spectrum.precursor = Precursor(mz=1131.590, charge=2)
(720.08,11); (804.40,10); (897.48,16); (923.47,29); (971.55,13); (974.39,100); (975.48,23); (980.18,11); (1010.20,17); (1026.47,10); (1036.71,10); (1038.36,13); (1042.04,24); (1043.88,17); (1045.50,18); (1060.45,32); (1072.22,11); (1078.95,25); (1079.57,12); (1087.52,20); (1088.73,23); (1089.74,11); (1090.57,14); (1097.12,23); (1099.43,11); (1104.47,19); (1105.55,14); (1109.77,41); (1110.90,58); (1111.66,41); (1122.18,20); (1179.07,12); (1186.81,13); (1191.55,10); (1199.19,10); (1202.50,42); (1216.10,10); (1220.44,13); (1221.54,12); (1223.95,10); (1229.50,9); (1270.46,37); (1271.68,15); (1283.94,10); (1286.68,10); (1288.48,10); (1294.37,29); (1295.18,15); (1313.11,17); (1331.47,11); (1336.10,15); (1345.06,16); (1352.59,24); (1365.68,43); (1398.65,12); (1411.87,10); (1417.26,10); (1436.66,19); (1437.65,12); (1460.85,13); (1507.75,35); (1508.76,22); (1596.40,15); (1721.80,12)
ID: ALENLTIAAYDIPDNMVLASK
Confidence in the match: strong
Chemical formula: C100H164N24O33S
Theoretical neutral mass: 2261.1613 Da
Backbone bonds with an ion: 7 of 20
Neutral mass: 2261.165 Da
Fragment annotation: y9 974.39; y12 1365.68; y11 1202.50; y14 1507.75; b10 1060.45; y9 13C 975.48; y14 13C 1508.76; y10 1087.52; y13 1436.66; b9 897.48; y13 13C 1437.65; y16 1721.80; b12 1288.48

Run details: Derived from Eubacterium limosum. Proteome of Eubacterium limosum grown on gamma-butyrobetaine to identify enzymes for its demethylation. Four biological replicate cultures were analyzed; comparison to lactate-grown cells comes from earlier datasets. The sample: strain: ATCC 8486; genome: CP019962.1; material: cells; treatment: gamma-butyrobetaine as growth substrate; dose: 50 mM; medium: defined anaerobic low salt medium. The digest was prepared with trypsin. Acquired on Orbitrap Fusion. Fragments were measured at unit resolution, so match them within 0.5 m/z.